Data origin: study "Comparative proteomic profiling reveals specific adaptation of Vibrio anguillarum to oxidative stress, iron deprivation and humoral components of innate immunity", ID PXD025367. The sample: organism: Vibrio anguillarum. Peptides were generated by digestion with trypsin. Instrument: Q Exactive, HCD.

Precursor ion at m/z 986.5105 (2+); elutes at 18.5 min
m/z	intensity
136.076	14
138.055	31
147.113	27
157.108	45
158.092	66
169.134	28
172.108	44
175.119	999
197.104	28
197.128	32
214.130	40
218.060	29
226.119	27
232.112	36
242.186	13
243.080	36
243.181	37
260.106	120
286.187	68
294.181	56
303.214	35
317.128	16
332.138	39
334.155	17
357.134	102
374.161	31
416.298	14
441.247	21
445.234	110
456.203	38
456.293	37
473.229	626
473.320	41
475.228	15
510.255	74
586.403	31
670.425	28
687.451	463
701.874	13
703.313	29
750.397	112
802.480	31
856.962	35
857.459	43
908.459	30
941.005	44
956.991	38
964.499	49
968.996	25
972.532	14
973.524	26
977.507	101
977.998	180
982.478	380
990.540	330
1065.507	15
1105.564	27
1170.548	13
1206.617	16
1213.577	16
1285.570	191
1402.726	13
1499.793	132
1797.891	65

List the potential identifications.
VC[Carbamidomethyl]GRPPVTDGMDTLGLKR (secure, 99%)

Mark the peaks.
175.119 → y1
303.214 → y2
416.298 → y3
473.320 → y4
586.403 → y5
687.451 → y6
802.480 → y7
990.540 → y9
1105.564 → y10
1206.617 → y11
1402.726 → y13
701.874 → y13++
1499.793 → y14
750.397 → y14++
856.962 → y16++
260.106 → b2
317.128 → b3
473.229 → b4
982.478 → b9
1170.548 → b11
1285.570 → b12
1797.891 → b17
157.108 → y1-H2O
158.092 → y1-NH3
286.187 → y2-NH3
456.293 → y4-NH3
670.425 → y6-NH3
972.532 → y9-H2O
973.524 → y9-NH3
456.203 → b4-NH3
232.112 → a2
445.234 → a4
977.507 → parent-H2O++
977.998 → parent-NH3++
169.134 → int. PV-CO
197.128 → int. PV
214.130 → int. GR
218.060 → int. C[Carbamidomethyl]G
242.186 → int. LK
294.181 → int. PPV
374.161 → int. C[Carbamidomethyl]GR
510.255 → int. PPVTD
857.459 → y16++ isotope